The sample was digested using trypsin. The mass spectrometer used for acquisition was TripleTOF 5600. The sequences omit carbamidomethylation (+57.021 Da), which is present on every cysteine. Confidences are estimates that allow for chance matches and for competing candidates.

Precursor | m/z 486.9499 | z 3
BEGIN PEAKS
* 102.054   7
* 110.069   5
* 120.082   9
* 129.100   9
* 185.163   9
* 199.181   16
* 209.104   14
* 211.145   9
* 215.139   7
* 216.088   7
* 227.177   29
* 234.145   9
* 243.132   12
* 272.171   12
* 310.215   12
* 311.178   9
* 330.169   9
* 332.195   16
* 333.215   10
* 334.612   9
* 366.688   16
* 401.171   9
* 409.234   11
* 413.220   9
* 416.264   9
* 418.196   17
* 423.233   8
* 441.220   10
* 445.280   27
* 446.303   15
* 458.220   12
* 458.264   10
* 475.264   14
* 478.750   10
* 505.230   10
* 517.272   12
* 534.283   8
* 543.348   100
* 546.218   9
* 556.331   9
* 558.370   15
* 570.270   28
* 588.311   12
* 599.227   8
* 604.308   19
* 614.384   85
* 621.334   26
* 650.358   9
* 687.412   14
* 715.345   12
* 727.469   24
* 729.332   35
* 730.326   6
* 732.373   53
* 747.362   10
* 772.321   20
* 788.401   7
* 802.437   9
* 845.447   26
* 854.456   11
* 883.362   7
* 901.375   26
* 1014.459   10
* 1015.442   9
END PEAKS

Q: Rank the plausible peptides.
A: {"KFAQEQIAPLVSK": "99%"}

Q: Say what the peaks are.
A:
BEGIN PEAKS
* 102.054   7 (E immonium)
* 110.069   5 (?)
* 120.082   9 (F immonium)
* 129.100   9 (y1-H2O)
* 185.163   9 (?)
* 199.181   16 (?)
* 209.104   14 (?)
* 211.145   9 (?)
* 215.139   7 (y4-NH3++)
* 216.088   7 (?)
* 227.177   29 (?)
* 234.145   9 (y2)
* 243.132   12 (?)
* 272.171   12 (?)
* 310.215   12 (?)
* 311.178   9 (?)
* 330.169   9 (?)
* 332.195   16 (?)
* 333.215   10 (y3)
* 334.612   9 (?)
* 366.688   16 (b6++)
* 401.171   9 (?)
* 409.234   11 (?)
* 413.220   9 (?)
* 416.264   9 (?)
* 418.196   17 (?)
* 423.233   8 (b7++)
* 441.220   10 (?)
* 445.280   27 (?)
* 446.303   15 (y4)
* 458.220   12 (?)
* 458.264   10 (?)
* 475.264   14 (b4)
* 478.750   10 (?)
* 505.230   10 (?)
* 517.272   12 (?)
* 534.283   8 (?)
* 543.348   100 (y5)
* 546.218   9 (?)
* 556.331   9 (?)
* 558.370   15 (?)
* 570.270   28 (?)
* 588.311   12 (?)
* 599.227   8 (?)
* 604.308   19 (b5)
* 614.384   85 (y6)
* 621.334   26 (?)
* 650.358   9 (?)
* 687.412   14 (?)
* 715.345   12 (b6-NH3)
* 727.469   24 (y7)
* 729.332   35 (?)
* 730.326   6 (?)
* 732.373   53 (b6)
* 747.362   10 (?)
* 772.321   20 (?)
* 788.401   7 (?)
* 802.437   9 (?)
* 845.447   26 (b7)
* 854.456   11 (?)
* 883.362   7 (?)
* 901.375   26 (?)
* 1014.459   10 (?)
* 1015.442   9 (?)
END PEAKS

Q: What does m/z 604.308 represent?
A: Peak at m/z 604.308, assigned b5: the first 5 residues (KFAQE), charge 1+.

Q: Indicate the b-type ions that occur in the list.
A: b4, b5, b6 and b7.